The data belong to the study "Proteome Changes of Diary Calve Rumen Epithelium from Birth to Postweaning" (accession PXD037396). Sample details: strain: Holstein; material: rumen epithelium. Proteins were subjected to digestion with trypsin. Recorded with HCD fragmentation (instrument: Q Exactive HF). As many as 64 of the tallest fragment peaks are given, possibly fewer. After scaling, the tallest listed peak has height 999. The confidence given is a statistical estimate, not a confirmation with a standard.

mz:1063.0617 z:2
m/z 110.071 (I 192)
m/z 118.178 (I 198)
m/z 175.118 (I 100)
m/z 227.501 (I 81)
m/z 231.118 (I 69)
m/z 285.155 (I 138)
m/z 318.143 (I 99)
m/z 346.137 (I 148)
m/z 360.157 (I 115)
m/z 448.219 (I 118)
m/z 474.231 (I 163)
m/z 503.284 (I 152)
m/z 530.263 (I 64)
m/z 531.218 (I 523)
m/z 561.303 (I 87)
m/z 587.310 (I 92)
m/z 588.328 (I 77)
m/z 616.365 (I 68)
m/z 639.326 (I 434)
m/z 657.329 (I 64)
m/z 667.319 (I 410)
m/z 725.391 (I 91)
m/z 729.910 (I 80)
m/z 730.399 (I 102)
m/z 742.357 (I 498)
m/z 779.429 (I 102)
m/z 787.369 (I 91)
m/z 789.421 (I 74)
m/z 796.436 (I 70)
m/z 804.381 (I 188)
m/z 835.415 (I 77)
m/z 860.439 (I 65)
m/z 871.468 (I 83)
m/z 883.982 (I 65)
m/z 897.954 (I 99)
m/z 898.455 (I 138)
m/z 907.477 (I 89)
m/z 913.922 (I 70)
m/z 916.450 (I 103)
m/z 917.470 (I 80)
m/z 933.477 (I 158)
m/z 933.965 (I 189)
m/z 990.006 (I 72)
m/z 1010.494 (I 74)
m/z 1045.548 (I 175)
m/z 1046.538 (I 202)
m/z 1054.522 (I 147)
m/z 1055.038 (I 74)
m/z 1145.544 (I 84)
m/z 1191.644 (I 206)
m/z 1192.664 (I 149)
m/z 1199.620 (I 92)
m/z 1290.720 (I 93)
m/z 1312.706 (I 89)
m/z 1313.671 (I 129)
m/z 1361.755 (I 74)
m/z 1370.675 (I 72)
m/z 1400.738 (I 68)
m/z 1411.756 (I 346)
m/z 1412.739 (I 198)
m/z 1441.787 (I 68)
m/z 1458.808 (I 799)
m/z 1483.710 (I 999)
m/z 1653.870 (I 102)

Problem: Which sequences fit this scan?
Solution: MVELGHPAVGPIQAHQEALK
Probability correct: 0.99

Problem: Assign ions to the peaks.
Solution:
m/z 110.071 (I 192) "Imm-H"
m/z 118.178 (I 198) "n/a"
m/z 175.118 (I 100) "n/a"
m/z 227.501 (I 81) "n/a"
m/z 231.118 (I 69) "b2+"
m/z 285.155 (I 138) "n/a"
m/z 318.143 (I 99) "n/a"
m/z 346.137 (I 148) "n/a"
m/z 360.157 (I 115) "b3+"
m/z 448.219 (I 118) "n/a"
m/z 474.231 (I 163) "n/a"
m/z 503.284 (I 152) "n/a"
m/z 530.263 (I 64) "b5+"
m/z 531.218 (I 523) "n/a"
m/z 561.303 (I 87) "n/a"
m/z 587.310 (I 92) "n/a"
m/z 588.328 (I 77) "y5+"
m/z 616.365 (I 68) "n/a"
m/z 639.326 (I 434) "a6+"
m/z 657.329 (I 64) "n/a"
m/z 667.319 (I 410) "b6+"
m/z 725.391 (I 91) "y6+"
m/z 729.910 (I 80) "y14++"
m/z 730.399 (I 102) "n/a"
m/z 742.357 (I 498) "n/a"
m/z 779.429 (I 102) "n/a"
m/z 787.369 (I 91) "n/a"
m/z 789.421 (I 74) "y15-H2O++"
m/z 796.436 (I 70) "y7+"
m/z 804.381 (I 188) "n/a"
m/z 835.415 (I 77) "b8+"
m/z 860.439 (I 65) "n/a"
m/z 871.468 (I 83) "n/a"
m/z 883.982 (I 65) "n/a"
m/z 897.954 (I 99) "b17++"
m/z 898.455 (I 138) "b17++ isotope"
m/z 907.477 (I 89) "y8-NH3+"
m/z 913.922 (I 70) "n/a"
m/z 916.450 (I 103) "n/a"
m/z 917.470 (I 80) "n/a"
m/z 933.477 (I 158) "b18++"
m/z 933.965 (I 189) "n/a"
m/z 990.006 (I 72) "b19++"
m/z 1010.494 (I 74) "n/a"
m/z 1045.548 (I 175) "n/a"
m/z 1046.538 (I 202) "n/a"
m/z 1054.522 (I 147) "n/a"
m/z 1055.038 (I 74) "n/a"
m/z 1145.544 (I 84) "n/a"
m/z 1191.644 (I 206) "y11+"
m/z 1192.664 (I 149) "n/a"
m/z 1199.620 (I 92) "n/a"
m/z 1290.720 (I 93) "y12+"
m/z 1312.706 (I 89) "n/a"
m/z 1313.671 (I 129) "n/a"
m/z 1361.755 (I 74) "y13+"
m/z 1370.675 (I 72) "n/a"
m/z 1400.738 (I 68) "b14+"
m/z 1411.756 (I 346) "n/a"
m/z 1412.739 (I 198) "n/a"
m/z 1441.787 (I 68) "y14-NH3+"
m/z 1458.808 (I 799) "y14+"
m/z 1483.710 (I 999) "n/a"
m/z 1653.870 (I 102) "n/a"

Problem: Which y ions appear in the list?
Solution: y5, y6, y7, y11, y12, y13 and y14.

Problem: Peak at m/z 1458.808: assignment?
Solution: Peak at m/z 1458.808, assigned y14+: the last 14 residues (PAVGPIQAHQEALK), charge 1+.

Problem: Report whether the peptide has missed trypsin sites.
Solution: No missed sites.

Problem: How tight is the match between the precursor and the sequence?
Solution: The m/z calculates to 1063.0648, so the error is -2.9 ppm.